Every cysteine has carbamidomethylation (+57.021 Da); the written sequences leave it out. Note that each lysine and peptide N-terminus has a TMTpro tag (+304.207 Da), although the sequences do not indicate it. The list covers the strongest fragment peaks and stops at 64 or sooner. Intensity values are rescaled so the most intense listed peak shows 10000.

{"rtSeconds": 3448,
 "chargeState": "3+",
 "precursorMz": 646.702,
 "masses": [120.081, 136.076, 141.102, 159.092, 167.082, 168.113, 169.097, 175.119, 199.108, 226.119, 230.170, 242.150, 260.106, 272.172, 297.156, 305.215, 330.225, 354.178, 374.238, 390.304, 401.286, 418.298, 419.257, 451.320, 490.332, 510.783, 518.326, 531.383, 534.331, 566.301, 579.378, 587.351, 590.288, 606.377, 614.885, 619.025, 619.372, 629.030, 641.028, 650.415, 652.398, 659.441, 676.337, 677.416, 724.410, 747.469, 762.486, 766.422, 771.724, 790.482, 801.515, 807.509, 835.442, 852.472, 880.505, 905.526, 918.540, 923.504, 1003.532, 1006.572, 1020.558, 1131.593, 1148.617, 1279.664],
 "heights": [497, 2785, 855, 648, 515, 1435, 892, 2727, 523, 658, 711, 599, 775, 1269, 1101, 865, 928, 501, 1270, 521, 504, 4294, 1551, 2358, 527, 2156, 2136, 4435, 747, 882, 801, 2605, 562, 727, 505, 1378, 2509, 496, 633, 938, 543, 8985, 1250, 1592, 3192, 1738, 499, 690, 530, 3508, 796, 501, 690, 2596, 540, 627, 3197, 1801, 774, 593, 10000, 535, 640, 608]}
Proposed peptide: LLQMQPAQHGEIIR 99%
Modified residues: only the fixed ones
Chemical formula: C79[13C]7H145N23[15N]2O23S
Calculated monoisotopic mass: 1937.0841 Da
Intensity explained: 63%
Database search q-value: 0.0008
Taxon: Mus musculus
Precursor neutral mass: 1937.084 Da
Order not shown by the fragments: G10-E11
Peaks accounted for: 141.10 is int(PA-CO), 169.10 is int(PA), 175.12 is y1, 226.12 is int(QP), 242.15 is int(LQ), 260.11 is int(QM), 297.16 is int(QPA), 305.22 is cleaved tag, 390.30 is a1, 401.29 is y3, 418.30 is b1, 510.78 is y9^2+, 531.38 is b2, 566.30 is y10-NH3^2+, 587.35 is y5, 641.03 is precursor-NH3^3+, 659.44 is b3, 724.41 is y6, 762.49 is a4, 790.48 is b4, 835.44 is y7-NH3, 852.47 is y7, 918.54 is b5, 923.50 is y8, 1003.53 is y9-NH3, 1020.56 is y9, 1131.59 is y10-NH3, 1148.62 is y10, 1279.66 is y11

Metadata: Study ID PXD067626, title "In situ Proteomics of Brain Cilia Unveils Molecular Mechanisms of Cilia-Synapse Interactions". The sample is from Mus musculus. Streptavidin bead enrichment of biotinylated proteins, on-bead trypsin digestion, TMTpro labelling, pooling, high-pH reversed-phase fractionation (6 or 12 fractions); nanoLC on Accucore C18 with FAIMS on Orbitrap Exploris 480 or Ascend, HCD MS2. Recorded for this sample: extract: streptavidin-enriched biotinylated proteins; fraction: fraction 8. The protease here was trypsin. Precursors were fragmented using HCD.